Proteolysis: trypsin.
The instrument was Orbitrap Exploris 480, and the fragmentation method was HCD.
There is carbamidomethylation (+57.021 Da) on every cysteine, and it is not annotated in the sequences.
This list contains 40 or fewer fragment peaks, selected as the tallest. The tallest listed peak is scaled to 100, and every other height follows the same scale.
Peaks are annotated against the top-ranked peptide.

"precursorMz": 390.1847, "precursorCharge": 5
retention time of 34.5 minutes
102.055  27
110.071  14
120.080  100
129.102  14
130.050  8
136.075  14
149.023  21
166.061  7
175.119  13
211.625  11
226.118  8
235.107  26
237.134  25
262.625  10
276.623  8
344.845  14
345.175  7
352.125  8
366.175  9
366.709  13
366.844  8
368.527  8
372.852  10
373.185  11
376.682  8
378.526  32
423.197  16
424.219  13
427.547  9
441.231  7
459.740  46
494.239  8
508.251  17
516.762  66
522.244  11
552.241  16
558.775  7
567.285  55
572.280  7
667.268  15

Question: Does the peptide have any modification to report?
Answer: No, none.

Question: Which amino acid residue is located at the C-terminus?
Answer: It is arginine (R).

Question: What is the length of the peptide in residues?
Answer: 17 residues.

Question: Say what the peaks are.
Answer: 175.119 y1 +R | 366.709 y6++ | 424.219 y7++ +D | 459.740 y8++ +A | 516.762 y9++ +N | 344.845 y9+++ | 567.285 y10++ +T | 378.526 y10+++ | 427.547 y11+++ +F | 237.134 b2 +VH | 366.175 b3 +E | 423.197 b4 +G | 552.241 b5 +E | 276.623 b5++ | 667.268 b6 +D | 508.251 y9-NH3++ | 558.775 y10-NH3++ | 345.175 SKE internal | 102.055 immonium E | 110.071 immonium H | 120.080 immonium F

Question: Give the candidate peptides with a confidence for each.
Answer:
  VHEGEDFTNADRGSKER (confidence 99%)

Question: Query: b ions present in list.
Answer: b2, b3, b4, b5 and b6.

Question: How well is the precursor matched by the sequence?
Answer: The calculated m/z comes out at 390.1848, for an error of -0.4 ppm.

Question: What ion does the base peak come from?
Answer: The ion immonium F gives the peak at m/z 120.080; it corresponds to the immonium ion of phenylalanine.